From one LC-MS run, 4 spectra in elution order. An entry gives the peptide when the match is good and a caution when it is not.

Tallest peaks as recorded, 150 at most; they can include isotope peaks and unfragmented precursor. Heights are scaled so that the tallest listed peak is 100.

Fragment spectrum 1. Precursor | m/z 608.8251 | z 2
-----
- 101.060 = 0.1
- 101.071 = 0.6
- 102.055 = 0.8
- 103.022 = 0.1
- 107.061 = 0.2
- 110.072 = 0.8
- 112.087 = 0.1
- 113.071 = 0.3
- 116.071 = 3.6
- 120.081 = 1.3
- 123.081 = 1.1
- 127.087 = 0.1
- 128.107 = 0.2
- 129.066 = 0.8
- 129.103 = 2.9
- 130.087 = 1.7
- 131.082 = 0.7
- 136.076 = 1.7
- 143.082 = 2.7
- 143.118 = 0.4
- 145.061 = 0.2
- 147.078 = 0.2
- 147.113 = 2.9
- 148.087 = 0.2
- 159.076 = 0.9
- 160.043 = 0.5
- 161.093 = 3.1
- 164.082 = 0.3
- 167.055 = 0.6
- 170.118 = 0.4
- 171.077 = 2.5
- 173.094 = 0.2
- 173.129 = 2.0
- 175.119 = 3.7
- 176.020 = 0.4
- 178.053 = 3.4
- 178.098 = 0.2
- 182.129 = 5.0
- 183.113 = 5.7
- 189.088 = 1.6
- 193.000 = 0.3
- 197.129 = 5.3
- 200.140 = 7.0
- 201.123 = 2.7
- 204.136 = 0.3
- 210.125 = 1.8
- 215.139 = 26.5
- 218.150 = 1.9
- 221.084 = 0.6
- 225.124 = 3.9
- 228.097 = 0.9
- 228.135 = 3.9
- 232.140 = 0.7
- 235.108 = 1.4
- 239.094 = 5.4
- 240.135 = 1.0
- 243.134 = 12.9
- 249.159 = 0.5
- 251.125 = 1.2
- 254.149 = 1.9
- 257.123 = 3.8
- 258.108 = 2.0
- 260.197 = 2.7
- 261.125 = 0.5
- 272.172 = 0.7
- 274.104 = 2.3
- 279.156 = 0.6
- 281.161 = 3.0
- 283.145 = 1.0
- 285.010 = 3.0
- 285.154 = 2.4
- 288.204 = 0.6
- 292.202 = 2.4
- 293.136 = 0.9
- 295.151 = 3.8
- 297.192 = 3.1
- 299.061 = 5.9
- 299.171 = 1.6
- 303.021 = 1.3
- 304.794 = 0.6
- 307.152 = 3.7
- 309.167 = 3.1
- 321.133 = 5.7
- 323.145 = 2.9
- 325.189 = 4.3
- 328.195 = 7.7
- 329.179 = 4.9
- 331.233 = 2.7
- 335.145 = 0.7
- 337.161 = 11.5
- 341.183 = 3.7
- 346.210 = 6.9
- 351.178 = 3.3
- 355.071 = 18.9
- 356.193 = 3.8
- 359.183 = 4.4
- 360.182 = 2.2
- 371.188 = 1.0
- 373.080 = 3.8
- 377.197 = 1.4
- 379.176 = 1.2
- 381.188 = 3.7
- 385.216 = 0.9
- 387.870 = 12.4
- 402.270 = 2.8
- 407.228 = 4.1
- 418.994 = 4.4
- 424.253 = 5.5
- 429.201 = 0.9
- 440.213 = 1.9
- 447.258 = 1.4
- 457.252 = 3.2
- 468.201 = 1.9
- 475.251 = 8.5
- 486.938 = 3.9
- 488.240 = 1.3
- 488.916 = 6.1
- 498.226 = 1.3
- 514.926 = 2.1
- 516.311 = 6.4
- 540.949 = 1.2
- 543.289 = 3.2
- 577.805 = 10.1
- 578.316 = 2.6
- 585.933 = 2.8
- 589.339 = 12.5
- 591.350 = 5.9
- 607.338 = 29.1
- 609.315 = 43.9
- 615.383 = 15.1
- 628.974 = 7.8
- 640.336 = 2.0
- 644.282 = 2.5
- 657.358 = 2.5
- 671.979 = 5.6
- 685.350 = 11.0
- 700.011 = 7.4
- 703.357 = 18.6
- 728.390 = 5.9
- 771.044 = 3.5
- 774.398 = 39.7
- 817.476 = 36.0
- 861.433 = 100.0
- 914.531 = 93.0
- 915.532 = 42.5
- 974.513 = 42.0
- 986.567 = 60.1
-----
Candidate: ELLSAS(+27.99)LEQAK
Posterior probability: 90%
Close rivals: none
Interpreted peaks: 147.113: y(1), 218.150: y(2), 346.210: y(3), 475.251: y(4), 703.357: y(6), 774.398: y(7), 861.433: y(8), 974.513: y(9), 243.134: b(2), 129.103: y(1)-H2O, 130.087: y(1)-NH3, 200.140: y(2)-H2O, 201.123: y(2)-NH3, 328.195: y(3)-H2O, 329.179: y(3)-NH3, 685.350: y(6)-H2O, 225.124: b(2)-H2O, 102.055: a(1), 215.139: a(2), 274.104: SAS(+27.99) internal, 429.201: AS(+27.99)LE internal, 101.071: immonium Q

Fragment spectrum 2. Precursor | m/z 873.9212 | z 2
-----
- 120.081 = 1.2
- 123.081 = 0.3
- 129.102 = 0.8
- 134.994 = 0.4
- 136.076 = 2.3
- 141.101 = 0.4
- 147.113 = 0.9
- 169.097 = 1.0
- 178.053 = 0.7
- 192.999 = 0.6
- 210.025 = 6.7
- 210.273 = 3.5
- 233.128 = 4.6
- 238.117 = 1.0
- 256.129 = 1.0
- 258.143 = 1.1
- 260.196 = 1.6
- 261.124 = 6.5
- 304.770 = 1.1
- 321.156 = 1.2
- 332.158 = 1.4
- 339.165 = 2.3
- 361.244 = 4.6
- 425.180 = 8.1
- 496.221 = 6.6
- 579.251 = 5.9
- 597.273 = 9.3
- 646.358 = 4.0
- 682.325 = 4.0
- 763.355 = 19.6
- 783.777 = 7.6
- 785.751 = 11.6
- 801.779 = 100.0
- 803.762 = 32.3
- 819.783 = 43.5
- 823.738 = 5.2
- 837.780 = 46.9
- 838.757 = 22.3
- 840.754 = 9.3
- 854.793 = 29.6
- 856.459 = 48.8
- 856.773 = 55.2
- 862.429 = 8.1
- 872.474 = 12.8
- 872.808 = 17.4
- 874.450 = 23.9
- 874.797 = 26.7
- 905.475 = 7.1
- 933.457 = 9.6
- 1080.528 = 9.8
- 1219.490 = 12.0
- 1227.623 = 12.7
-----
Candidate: YPASTFFAVSNS(+27.99)ATQK
Posterior probability: 15%
Close rivals: YPASTFFAVS(+27.99)NSATQK, probability 15%; YPASTFFAVSNSATQK(+27.99), probability 5%; none of these, probability 65%
Interpreted peaks (best match): 147.113: y(1), 763.355: y(7), 862.429: y(8), 933.457: y(9), 1080.528: y(10), 1227.623: y(11), 261.124: b(2), 332.158: b(3), 129.102: y(1)-H2O, 258.143: y(2)-NH3, 233.128: a(2), 120.081: immonium F, 136.076: immonium Y

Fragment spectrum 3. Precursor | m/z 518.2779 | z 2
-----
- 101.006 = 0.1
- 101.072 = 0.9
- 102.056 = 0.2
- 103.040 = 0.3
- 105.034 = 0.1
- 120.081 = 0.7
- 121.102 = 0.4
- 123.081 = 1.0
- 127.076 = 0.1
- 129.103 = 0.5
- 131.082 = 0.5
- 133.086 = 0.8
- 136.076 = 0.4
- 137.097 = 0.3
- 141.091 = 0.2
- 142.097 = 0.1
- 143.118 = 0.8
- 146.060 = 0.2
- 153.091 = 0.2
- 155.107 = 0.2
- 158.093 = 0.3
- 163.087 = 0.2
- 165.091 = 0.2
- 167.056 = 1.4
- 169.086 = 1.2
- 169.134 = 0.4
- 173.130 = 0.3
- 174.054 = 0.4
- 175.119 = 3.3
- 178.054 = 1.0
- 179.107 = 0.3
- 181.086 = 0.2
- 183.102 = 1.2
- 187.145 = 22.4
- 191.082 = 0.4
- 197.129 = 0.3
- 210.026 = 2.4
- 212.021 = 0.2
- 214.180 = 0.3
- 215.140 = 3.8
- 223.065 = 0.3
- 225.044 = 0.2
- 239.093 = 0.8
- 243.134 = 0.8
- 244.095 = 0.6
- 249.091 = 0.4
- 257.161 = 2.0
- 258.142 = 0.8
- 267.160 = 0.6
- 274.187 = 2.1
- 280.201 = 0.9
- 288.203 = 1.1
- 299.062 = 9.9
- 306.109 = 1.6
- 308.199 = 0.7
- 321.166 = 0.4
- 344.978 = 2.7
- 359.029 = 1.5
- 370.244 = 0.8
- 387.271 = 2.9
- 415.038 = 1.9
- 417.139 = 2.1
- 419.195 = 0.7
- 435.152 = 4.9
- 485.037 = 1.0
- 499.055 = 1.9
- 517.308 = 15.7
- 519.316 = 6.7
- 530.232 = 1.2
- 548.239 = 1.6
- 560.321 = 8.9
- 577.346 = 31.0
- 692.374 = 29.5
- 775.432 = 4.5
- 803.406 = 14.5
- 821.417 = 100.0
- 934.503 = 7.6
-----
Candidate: TLEDW(+3.99)LVR
Posterior probability: 90%
Close rivals: none
Interpreted peaks: 175.119: y(1), 274.187: y(2), 387.271: y(3), 577.346: y(4), 692.374: y(5), 821.417: y(6), 934.503: y(7), 215.140: b(2), 158.093: y(1)-NH3, 257.161: y(2)-NH3, 370.244: y(3)-NH3, 560.321: y(4)-NH3, 803.406: y(6)-H2O, 197.129: b(2)-H2O, 187.145: a(2), 243.134: LE internal, 306.109: DW(+3.99) internal, 417.139: EDW(+3.99)-H2O internal, 419.195: DW(+3.99)L internal, 435.152: EDW(+3.99) internal, 548.239: LEDW(+3.99) internal, 102.056: immonium E

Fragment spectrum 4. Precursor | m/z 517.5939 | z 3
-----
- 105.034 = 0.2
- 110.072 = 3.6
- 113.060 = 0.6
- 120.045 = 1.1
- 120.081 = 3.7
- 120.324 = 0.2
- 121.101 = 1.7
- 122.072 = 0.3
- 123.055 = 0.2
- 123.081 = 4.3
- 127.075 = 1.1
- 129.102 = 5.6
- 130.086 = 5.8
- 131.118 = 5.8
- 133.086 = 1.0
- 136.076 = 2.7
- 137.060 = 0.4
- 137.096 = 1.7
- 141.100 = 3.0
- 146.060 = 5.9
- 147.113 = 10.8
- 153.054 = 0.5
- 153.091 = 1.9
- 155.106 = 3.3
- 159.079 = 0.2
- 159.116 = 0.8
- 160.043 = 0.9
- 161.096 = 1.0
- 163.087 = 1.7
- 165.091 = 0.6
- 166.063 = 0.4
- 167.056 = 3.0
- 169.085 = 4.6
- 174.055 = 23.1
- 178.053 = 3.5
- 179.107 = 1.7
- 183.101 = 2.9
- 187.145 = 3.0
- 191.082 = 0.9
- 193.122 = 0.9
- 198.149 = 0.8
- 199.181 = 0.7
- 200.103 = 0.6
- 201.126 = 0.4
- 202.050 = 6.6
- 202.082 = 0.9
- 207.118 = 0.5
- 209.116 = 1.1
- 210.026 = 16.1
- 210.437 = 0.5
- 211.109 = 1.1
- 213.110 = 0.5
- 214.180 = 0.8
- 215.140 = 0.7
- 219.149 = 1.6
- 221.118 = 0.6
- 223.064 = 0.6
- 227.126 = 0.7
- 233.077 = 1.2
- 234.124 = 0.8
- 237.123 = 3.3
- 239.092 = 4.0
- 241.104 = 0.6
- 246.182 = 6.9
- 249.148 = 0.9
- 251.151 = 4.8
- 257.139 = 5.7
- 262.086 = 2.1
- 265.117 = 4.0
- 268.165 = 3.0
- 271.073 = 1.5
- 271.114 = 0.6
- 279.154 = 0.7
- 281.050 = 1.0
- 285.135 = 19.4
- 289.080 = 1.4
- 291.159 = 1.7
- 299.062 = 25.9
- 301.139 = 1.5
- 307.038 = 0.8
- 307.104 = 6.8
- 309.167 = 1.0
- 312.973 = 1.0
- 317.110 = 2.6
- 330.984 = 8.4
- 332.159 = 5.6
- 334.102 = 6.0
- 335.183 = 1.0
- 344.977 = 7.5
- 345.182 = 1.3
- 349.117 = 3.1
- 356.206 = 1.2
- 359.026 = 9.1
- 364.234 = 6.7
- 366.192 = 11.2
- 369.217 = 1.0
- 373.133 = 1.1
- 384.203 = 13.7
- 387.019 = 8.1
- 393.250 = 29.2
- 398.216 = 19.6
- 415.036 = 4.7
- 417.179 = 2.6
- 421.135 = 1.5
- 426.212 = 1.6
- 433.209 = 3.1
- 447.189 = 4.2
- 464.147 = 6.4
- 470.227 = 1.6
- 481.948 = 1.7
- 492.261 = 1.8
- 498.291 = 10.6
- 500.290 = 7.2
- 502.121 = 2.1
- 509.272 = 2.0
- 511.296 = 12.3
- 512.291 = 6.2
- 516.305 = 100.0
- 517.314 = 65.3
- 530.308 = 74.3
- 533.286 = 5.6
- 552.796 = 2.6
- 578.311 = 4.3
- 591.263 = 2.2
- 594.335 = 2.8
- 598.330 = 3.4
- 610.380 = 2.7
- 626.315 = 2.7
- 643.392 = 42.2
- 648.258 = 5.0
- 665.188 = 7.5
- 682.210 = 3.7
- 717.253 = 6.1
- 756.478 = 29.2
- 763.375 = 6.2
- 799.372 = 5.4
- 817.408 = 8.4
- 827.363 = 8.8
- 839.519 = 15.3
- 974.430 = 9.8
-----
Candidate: LW(+31.99)DSNM(+15.99)LIHFVK
Posterior probability: 90%
Close rivals: none
Interpreted peaks: 147.113: y(1), 246.182: y(2), 393.250: y(3), 530.308: y(4), 643.392: y(5), 756.478: y(6), 552.796: y(9)^2+, 332.159: b(2), 447.189: b(3), 648.258: b(5), 129.102: y(1)-H2O, 130.086: y(1)-NH3, 839.519: y(7)-CH4SO, 317.110: DSN internal, 349.117: SNM(+15.99) internal, 364.234: LIH internal, 384.203: HFV internal, 398.216: IHF internal, 421.135: W(+31.99)DS internal, 464.147: DSNM(+15.99) internal, 110.072: immonium H, 120.081: immonium F

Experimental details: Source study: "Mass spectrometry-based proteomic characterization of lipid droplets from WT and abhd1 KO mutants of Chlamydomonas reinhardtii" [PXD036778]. Sample origin: Chlamydomonas reinhardtii. Lipid droplets isolated by sucrose gradient flotation from French-press lysed N-starved cells, detergent and salt washed, trypsin digested, nanoLC-MS/MS on Q Exactive HF, label-free. Recorded for this sample: material: isolated lipid droplets; treatment: nitrogen starvation; genotype: abhd1-1 knockout. The protein sample was treated with trypsin for digestion. These spectra were measured on Q Exactive HF.